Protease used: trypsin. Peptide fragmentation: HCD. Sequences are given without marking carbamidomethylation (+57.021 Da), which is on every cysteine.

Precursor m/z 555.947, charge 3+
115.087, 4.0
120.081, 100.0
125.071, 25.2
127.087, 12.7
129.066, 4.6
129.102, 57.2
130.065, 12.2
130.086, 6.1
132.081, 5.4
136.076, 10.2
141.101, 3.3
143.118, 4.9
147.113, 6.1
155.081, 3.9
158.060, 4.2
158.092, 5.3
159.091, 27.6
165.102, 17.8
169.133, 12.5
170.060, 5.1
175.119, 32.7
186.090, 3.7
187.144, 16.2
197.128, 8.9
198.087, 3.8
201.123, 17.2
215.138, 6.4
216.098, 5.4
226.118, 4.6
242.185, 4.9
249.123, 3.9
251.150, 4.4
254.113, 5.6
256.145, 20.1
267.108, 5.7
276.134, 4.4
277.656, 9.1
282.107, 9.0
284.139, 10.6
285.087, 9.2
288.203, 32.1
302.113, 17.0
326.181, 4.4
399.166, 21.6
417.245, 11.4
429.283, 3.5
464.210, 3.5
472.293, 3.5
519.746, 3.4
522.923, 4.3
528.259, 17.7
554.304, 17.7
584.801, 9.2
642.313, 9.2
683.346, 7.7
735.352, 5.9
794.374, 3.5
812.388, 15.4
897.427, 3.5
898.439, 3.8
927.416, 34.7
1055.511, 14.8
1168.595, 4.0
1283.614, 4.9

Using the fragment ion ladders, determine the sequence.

A precursor at m/z 555.947 with charge 3+ means a neutral mass of 1664.819 Da.

The y ladder begins at 19.018 (water plus a proton) and is read from the C-terminus:
y1 175.119: +156.101 = R
y2 288.203: +113.084 = L/I
y3 417.245: +129.042 = E
y4 554.304: +137.059 = H
y5 683.346: +129.042 = E
y6 812.388: +129.042 = E
y7 927.416: +115.028 = D
y8 1055.511: +128.095 = K
y9 1168.595: +113.084 = L/I
y10 1283.614: +115.019 = D
Last y -> MH+ (whole peptide): 382.21 = a gap of unknown composition

Result: <gap 382.21>DLKDEEHELR, incomplete where a mass is shown. L is written for L/I.

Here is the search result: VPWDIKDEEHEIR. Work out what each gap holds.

VPW weighs 382.200, for the gap of 382.21.
The whole peptide comes to 1664.816 Da, against 1664.819 measured.

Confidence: 0.99
Identified fragments:
158.092 → y(1)-NH3
159.091 → imm. W
169.133 → a(2)
175.119 → y(1)
197.128 → b(2)
277.656 → y(4)²⁺
288.203 → y(2)
399.166 → internal-PWD
417.245 → y(3)
464.210 → y(7)²⁺
519.746 → y(8)-NH3²⁺
522.923 → y(12)³⁺
528.259 → y(8)²⁺
554.304 → y(4)
584.801 → y(9)²⁺
642.313 → y(10)²⁺
683.346 → y(5)
735.352 → y(11)²⁺
794.374 → y(6)-H2O
812.388 → y(6)
927.416 → y(7)
1055.511 → y(8)
1168.595 → y(9)
1283.614 → y(10)